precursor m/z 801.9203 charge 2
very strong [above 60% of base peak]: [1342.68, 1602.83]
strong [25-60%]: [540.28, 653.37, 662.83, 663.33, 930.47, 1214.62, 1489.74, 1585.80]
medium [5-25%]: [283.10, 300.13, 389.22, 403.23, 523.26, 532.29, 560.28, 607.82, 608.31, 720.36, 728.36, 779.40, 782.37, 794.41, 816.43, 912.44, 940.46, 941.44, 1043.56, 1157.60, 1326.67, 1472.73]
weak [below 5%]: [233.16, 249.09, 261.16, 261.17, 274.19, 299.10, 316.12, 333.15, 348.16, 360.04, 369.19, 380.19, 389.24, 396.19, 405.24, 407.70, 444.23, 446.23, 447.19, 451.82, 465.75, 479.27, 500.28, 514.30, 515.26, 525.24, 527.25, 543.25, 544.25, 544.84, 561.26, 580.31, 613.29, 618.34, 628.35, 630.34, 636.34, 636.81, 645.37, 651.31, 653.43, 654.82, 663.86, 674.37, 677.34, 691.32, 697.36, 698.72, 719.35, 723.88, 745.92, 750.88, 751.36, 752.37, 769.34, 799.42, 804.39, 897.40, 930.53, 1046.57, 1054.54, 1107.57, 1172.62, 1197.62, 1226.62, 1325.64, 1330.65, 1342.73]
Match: IFQGNINYLHEVR, 99%
PTMs: none
Molecular formula: C73H111N21O20
Calculated monoisotopic mass: 1601.8314 Da
Matched intensity: 67%
Bond coverage: 11 of 12
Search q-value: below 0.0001
Source protein: Discoidin, CUB and LCCL domain containing 2 (dcbld2, A0A8C9Y691)
Residues: 364-376
Neutral mass: 1601.826 Da
Explained peaks:
ion	m/z
a2	233.16
b2	261.16
y2	274.19
internal QGN	300.13
internal FQG	333.15
internal LHE	380.19
b3	389.22
y3	403.23
b4	446.23
internal FQGN	447.19
y7²⁺	465.75
y4-NH3	523.26
a5	532.29
y4	540.28
b5-NH3	543.25
b5	560.28
y10²⁺	607.82
y5-NH3	636.34
y5	653.37
y11-H2O²⁺	662.83
y11-NH3²⁺	663.33
y6-NH3	799.42
y6	816.43
y7	930.47
y8	1043.56
y9	1157.60
y10-NH3	1197.62
y10	1214.62
y11-NH3	1325.64
y11	1342.68
y12-NH3	1472.73
y12	1489.74
prec	1602.83

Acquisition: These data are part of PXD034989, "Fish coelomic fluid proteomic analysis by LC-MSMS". Digestion enzyme: trypsin. Acquired on timsTOF Pro.